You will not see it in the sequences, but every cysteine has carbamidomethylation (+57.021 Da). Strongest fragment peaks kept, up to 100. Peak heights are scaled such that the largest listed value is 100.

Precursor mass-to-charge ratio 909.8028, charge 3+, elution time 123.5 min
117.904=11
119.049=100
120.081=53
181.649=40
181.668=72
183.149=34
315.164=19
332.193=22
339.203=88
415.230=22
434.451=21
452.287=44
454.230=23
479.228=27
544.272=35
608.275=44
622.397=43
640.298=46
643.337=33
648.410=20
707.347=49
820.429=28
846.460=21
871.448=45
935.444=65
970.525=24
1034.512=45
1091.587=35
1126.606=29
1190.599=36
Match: AVPIQLPVGAEADFEGVVDLVEM[Oxidation]NAK
Match probability: 0.90
Alternative assignments: none
Monoisotopic mass: 2726.3837 Da
Precursor mass error: +1.1 ppm
Explained intensity: 68%
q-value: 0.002
Residues whose order the peaks leave open: A1-L6, P7-E15, G16-V17, N24-K26
Assignments: immonium F 120.081 | y3-NH3 315.164 | y3 332.193 | PIQ internal 339.203 | y4-CH4SO 415.230 | PIQL internal 452.287 | PVGAE internal 454.230 | y4 479.228 | y5-CH4SO 544.272 | y5 608.275 | b6 622.397 | y6-CH4SO 643.337 | PIQLPV internal 648.410 | y6 707.347 | y7 820.429 | y8-CH4SO 871.448 | y8 935.444 | y9-CH4SO 970.525 | y9 1034.512 | y11-CH4SO 1126.606 | y11 1190.599

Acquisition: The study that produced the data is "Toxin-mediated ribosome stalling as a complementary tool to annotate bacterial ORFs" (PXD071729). The sample material stems from Mycobacterium tuberculosis H37Rv. Digest: trypsin. The mass spectrometer was Orbitrap Eclipse.